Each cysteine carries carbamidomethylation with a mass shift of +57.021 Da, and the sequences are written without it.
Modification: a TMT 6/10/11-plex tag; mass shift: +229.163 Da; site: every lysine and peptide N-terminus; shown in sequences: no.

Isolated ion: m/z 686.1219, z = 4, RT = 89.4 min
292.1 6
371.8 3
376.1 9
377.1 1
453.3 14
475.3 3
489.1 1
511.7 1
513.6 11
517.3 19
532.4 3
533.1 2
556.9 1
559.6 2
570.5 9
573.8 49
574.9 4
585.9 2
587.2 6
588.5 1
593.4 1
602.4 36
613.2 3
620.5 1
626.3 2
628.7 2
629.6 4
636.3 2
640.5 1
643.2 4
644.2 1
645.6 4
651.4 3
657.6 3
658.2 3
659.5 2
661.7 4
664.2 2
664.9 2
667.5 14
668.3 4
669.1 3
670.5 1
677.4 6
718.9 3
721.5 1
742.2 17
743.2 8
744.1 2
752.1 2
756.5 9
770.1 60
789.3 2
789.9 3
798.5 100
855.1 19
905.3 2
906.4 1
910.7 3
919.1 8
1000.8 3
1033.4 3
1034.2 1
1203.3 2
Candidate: NADIVYQLGPNASFFDLDRK (prob. 99%)
Mods: only the fixed ones; Precursor mass error: -0.2 ppm; Protein: Protocadherin 9 (Pcdh9, F8VPK8); Organism: Mus musculus; Observed mass: 2740.458 Da; Residues whose order the peaks leave open: N1-I4, P10-R19
Annotation: {"y1": 376.1, "y1 isotope": 377.1, "b6 2+": 453.3, "y11 3+": 513.6, "b7 2+": 517.3, "y13 3+": 570.5, "b8 2+": 573.8, "b9 2+": 602.4, "b4": 643.2, "b4 isotope": 644.2, "y15 3+": 667.5, "b5": 742.2, "b5 isotope": 743.2, "y11 2+": 770.1, "y12 2+": 798.5, "y13 2+": 855.1, "b6": 905.3, "b6 isotope": 906.4, "y14 2+": 919.1, "b7": 1033.4, "b7 isotope": 1034.2}

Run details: The sample was prepared from Mus musculus. Proteolysis was carried out with trypsin. For these spectra the fragmentation method was CID. Fragment tolerance: 0.5 m/z.